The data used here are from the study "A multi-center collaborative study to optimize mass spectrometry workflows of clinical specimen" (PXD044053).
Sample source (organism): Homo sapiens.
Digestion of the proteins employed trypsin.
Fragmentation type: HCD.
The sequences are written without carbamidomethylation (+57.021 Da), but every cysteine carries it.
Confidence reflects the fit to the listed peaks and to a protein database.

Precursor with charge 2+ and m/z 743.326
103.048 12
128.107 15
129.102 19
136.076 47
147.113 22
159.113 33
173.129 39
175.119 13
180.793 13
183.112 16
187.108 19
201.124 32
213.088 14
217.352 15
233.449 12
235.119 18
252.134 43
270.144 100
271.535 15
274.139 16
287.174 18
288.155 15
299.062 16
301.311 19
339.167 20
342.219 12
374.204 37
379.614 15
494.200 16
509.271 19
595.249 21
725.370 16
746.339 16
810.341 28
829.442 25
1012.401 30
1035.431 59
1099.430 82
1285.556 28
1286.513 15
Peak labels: {"y1 +R": 175.119, "y4 +GM[Oxidation]D": 494.200, "y5 +T": 595.249, "y7 +SQ": 810.341, "y9 +SD": 1012.401, "y10 +S": 1099.430, "b2 +VT": 201.124, "b3 +S": 288.155, "y7-CH4SO": 746.339, "y10-CH4SO": 1035.431, "b2-H2O": 183.112, "b3-H2O": 270.144, "a2": 173.129, "internal-SV-CO": 159.113, "internal-SV": 187.108, "internal-SVS": 274.139}
Proposed peptides:
1. VTSVSSDSQTGM[Oxidation]DR, probability 0.99
Bond coverage: 8 of 13
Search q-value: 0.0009
Species: Homo sapiens
Precursor neutral mass: 1484.637 Da
Residues whose order the peaks leave open: V1-T2, S6-D7, S8-Q9, G11-D13